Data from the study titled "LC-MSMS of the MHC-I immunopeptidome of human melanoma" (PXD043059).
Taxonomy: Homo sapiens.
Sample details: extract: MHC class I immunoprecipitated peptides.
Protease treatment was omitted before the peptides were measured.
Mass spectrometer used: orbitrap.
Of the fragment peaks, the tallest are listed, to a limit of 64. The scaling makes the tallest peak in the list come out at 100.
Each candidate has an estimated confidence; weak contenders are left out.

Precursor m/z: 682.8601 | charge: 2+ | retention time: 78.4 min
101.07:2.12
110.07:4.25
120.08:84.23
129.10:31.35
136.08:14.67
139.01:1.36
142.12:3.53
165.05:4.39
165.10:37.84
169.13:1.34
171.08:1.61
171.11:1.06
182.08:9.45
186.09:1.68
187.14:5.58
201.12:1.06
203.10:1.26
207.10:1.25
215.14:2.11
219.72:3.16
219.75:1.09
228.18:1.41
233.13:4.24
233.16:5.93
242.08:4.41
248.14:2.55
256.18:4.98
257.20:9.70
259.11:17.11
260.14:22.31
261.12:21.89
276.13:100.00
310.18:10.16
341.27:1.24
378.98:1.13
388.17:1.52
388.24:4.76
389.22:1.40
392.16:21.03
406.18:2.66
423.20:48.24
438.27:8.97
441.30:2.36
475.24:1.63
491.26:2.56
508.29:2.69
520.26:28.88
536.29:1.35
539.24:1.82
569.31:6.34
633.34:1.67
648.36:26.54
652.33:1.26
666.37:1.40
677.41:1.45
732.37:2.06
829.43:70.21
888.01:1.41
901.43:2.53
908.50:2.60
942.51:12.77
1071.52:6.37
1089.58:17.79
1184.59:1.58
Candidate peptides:
#1 FQFIPYMKKY, probability 0.99
PTMs: none
Molecular formula: C69H97N13O14S
Precursor error: +4.2 ppm
Share of listed intensity explained: 79%
Protein match: Methylsterol monooxygenase 1 (MSMO1, Q15800)
Precursor neutral mass: 1363.706 Da
Peak labels: 182.08 (y1) | 310.18 (y2) | 438.27 (y3) | 569.31 (y4) | 732.37 (y5) | 829.43 (y6) | 942.51 (y7) | 1089.58 (y8) | 276.13 (b2) | 423.20 (b3) | 536.29 (b4) | 633.34 (b5) | 259.11 (b2-NH3) | 406.18 (b3-NH3) | 248.14 (a2) | 508.29 (a4) | 233.13 (int(PY-CO)) | 257.20 (int(KK)) | 260.14 (int(MK)) | 261.12 (int(PY)) | 388.24 (int(MKK)) | 389.22 (int(QFI)) | 392.16 (int(PYM)) | 520.26 (int(PYMK)) | 648.36 (int(PYMKK)) | 101.07 (immonium Q) | 120.08 (immonium F) | 136.08 (immonium Y)